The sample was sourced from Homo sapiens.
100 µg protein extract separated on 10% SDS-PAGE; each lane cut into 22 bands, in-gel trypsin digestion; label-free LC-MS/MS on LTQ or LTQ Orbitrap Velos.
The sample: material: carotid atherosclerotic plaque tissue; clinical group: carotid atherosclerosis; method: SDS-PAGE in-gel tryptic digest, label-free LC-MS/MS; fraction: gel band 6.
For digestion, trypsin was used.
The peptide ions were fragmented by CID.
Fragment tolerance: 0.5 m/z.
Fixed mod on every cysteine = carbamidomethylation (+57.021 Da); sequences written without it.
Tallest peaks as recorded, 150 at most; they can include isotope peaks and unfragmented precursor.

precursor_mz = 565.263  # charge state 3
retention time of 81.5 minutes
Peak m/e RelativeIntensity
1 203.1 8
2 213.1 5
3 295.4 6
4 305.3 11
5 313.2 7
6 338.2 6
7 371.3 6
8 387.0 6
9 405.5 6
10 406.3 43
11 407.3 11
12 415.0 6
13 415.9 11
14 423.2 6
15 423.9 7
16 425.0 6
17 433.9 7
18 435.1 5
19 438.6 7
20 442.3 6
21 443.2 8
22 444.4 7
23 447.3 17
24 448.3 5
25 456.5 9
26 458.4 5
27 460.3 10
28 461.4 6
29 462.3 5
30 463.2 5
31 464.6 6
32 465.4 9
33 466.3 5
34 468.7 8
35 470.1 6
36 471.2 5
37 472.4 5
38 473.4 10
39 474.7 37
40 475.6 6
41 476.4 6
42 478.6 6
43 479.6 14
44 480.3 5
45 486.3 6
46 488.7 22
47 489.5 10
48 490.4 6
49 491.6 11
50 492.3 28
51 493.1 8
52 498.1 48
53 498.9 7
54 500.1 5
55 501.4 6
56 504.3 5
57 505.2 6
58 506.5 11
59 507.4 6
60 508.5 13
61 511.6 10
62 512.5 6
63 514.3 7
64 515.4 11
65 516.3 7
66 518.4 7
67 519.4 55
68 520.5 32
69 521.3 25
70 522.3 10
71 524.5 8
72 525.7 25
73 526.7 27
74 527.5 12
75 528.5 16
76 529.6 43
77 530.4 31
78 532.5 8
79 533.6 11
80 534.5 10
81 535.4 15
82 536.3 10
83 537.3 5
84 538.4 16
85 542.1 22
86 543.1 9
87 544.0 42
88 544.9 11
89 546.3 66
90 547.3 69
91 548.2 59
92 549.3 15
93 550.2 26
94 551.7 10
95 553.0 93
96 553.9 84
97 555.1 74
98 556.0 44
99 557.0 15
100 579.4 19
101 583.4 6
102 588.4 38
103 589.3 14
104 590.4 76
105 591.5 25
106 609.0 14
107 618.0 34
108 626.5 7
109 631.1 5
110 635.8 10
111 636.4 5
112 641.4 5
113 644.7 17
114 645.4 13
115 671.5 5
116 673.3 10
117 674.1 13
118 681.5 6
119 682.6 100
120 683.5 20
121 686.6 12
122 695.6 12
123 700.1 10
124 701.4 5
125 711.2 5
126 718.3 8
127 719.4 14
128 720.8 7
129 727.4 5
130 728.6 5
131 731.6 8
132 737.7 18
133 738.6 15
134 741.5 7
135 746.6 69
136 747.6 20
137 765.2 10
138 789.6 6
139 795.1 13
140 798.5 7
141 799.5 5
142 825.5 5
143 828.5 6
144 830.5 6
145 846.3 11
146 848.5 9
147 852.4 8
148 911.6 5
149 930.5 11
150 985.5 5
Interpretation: DSQEEEKT[Formyl]EALTSAK (prob. 85%)
Modified residues: formylation on T8
Calculated mass: 1692.7690 Da
Matched intensity: 30%
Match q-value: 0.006
Measured neutral mass: 1692.767 Da
Residues whose order the peaks leave open: D1-S2, S13-K15
Fragment ions: 203.1 [b(2)], 305.3 [y(3)], 406.3 [y(4)], 407.3 [y(4) iso1], 443.2 [b(4)-NH3], 460.3 [b(4)], 488.7 [y(9) 2+ or b(8) 2+], 498.1 [y(13) 3+], 519.4 [y(5)], 553.0 [b(9) 2+], 588.4 [b(10) 2+], 590.4 [y(6)], 591.5 [y(6) iso1], 618.0 [y(11) 2+], 644.7 [b(11) 2+], 682.6 [y(12) 2+], 695.6 [b(12) 2+], 718.3 [b(6)], 719.4 [y(7)], 746.6 [y(13) 2+], 846.3 [b(7)], 848.5 [y(8)]